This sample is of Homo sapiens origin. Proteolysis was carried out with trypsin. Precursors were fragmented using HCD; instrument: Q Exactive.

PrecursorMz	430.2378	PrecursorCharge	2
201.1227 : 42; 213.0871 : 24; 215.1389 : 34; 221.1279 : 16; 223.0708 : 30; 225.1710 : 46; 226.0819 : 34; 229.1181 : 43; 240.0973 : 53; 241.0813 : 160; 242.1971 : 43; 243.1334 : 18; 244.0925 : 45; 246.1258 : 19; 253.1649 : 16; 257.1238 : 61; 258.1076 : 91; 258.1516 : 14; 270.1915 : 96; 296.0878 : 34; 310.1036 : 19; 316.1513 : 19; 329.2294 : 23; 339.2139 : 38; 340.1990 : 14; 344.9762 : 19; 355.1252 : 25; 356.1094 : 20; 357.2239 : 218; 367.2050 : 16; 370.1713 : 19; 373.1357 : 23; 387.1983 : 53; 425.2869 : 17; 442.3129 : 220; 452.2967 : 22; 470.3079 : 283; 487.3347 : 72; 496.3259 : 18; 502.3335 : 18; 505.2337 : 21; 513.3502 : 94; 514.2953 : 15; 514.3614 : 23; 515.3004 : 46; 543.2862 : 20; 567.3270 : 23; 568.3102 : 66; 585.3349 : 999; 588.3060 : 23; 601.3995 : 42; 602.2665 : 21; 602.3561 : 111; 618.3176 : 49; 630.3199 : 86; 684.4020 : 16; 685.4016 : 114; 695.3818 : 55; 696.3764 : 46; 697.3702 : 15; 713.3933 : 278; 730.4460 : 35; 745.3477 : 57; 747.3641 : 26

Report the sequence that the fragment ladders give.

The uncharged mass of the precursor at m/z 430.2378 (2+) is 858.461 Da.

In the b series, reading runs from the N-terminus and begins at a proton (1.007):
b2 270.1915: +269.1842 = perhaps L/I + R (order unknown)
b3 357.2239: +87.0324 = S
b4 470.3079: +113.0840 = L/I
b5 585.3349: +115.0270 = D
b6 713.3933: +128.0584 = Q
MH+ - H2O - last b ion: 128.06 = Q

That gives (269.1842 Da)SLDQQ; these steps do not settle the rest. Mass does not tell L from I, so L stands for either.

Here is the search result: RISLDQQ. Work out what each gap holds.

RI weighs 269.185, for the gap of 269.1842.
Its calculated mass is 858.456 Da, and the precursor gives 858.461.

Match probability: 99%
Interpreted peaks:
b2	270.1915
b3	357.2239
b4	470.3079
b5	585.3349
b6	713.3933
y2-H2O	257.1238
y2-NH3	258.1076
y3-NH3	373.1357
b2-NH3	253.1649
b3-H2O	339.2139
b3-NH3	340.1990
b4-H2O	452.2967
b5-H2O	567.3270
b5-NH3	568.3102
b6-H2O	695.3818
a2	242.1971
a3	329.2294
a4	442.3129
a6	685.4016
int. IS	201.1227
int. LD	229.1181
int. DQ	244.0925
int. SLD	316.1513